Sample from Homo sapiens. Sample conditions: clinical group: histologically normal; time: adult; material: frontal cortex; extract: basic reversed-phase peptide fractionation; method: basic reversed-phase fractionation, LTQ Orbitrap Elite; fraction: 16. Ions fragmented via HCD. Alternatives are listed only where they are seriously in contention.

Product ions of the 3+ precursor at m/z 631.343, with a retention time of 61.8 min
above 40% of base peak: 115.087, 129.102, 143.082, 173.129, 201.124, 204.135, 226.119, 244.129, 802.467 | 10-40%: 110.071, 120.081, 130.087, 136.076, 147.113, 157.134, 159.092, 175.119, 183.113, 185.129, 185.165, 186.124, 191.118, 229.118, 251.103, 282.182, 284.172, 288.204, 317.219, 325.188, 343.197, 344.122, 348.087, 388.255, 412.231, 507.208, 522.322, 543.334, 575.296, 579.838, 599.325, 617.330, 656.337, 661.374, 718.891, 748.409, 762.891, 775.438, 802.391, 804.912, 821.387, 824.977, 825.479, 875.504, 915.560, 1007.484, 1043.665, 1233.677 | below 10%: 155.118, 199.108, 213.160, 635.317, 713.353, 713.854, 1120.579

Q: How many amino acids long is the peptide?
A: A total of 17 residues.

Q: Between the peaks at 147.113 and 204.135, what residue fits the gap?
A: Observed 57.022, residue mass 57.021, matched to glycine (G).

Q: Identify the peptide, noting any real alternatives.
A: (carb)-VTVLDYDKIGKNDAIGK, 99%

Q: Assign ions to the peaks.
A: 115.087 is a1; 129.102 is y1-H2O; 130.087 is y1-NH3; 136.076 is imm. Y; 143.082 is b1; 147.113 is y1; 186.124 is y2-H2O; 204.135 is y2; 226.119 is b2-H2O; 244.129 is b2; 317.219 is y3; 325.188 is b3-H2O; 343.197 is b3; 388.255 is y4; 507.208 is internal-LDYD; 522.322 is y10^2+; 617.330 is y6

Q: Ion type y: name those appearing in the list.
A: y1, y2, y3, y4, y6 and y10.

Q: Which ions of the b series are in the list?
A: b1, b2 and b3.